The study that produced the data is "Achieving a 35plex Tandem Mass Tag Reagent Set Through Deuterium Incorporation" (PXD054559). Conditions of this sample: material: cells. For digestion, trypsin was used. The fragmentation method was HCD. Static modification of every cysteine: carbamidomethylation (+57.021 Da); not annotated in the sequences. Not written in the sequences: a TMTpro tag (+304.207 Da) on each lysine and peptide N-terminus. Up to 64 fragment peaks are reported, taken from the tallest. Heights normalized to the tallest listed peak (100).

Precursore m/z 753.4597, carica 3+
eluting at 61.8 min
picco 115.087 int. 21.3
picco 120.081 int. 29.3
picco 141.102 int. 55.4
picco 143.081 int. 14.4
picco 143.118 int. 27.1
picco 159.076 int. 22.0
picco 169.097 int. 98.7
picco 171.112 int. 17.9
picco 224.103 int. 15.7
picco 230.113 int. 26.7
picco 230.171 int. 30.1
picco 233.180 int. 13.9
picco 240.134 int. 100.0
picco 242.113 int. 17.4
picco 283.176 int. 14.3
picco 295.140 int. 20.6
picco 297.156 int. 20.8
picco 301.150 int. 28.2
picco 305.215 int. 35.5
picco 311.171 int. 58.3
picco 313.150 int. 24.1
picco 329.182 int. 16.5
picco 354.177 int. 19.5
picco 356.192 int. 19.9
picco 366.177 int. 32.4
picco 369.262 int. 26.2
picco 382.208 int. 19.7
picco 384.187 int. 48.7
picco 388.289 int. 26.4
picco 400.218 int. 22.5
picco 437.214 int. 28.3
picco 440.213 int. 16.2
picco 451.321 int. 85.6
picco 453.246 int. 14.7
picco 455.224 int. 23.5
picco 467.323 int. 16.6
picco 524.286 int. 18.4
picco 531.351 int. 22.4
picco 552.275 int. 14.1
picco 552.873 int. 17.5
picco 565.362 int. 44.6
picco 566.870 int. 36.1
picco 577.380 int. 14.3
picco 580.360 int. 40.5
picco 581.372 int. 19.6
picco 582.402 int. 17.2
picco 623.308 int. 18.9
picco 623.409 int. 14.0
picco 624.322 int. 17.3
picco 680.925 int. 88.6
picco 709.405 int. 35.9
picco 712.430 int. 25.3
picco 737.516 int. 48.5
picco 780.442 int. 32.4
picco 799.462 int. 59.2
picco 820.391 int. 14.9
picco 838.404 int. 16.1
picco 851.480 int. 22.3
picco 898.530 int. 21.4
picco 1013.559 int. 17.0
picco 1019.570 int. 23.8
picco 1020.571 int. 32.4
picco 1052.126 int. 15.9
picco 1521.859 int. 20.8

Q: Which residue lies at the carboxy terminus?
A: K = lysine.

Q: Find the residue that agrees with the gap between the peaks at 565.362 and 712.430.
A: A residue mass of 147.068, that of phenylalanine (F), matches the observed gap of 147.068.

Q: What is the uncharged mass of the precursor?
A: 2257.357 Da, which is the difference m/z − 1.00728 multiplied by 3.

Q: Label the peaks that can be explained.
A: {"imm F": 120.081, "cleaved tag": 305.215, "b1^2": 369.262, "y1": 451.321, "b3^2": 467.323, "b5^2": 531.351, "y2": 565.362, "b6^2": 566.870, "b7^2": 623.409, "b8^2": 680.925, "y3": 712.430, "b1": 737.516, "y4": 799.462, "y5": 898.530, "y6": 1013.559, "y12": 1521.859}

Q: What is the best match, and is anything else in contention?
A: KPVAGALDVSFNK
Posterior probability: 99%

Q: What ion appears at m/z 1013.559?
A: The ion y6 accounts for m/z 1013.559: the last 6 residues (DVSFNK), charge 1+.

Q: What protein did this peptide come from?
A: COP9 signalosome complex subunit 8 (COPS8, Q99627), residues 166 to 178.